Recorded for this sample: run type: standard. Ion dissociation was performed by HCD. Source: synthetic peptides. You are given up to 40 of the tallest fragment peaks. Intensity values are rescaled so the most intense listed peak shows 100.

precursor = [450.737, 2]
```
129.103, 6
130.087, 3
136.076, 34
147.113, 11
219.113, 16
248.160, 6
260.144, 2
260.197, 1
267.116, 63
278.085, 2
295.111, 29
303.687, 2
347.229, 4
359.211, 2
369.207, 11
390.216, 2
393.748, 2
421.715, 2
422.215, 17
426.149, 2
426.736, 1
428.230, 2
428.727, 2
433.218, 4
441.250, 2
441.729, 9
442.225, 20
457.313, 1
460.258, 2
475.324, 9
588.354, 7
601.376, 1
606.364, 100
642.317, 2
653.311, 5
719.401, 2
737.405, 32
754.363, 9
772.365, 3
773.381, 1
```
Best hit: YMMKVTK, probability 0.99
Matched intensity: 86%
Backbone bonds with an ion: 6 of 6
Observed mass: 899.459 Da
Residues whose order the peaks leave open: none
Annotation: 129.103 (y1-18), 130.087 (y1-17), 136.076 (Imm-Y), 147.113 (y1), 248.160 (y2), 260.144 (internal-MK), 267.116 (a2), 295.111 (b2), 303.687 (y5^2+), 347.229 (y3), 359.211 (internal-MKV), 369.207 (y6^2+), 426.149 (b3), 441.729 (precursor-18^2+), 442.225 (precursor-17^2+), 457.313 (y4-18), 460.258 (internal-MKVT), 475.324 (y4), 588.354 (y5-18), 606.364 (y5), 653.311 (b5), 719.401 (y6-18), 737.405 (y6), 754.363 (b6)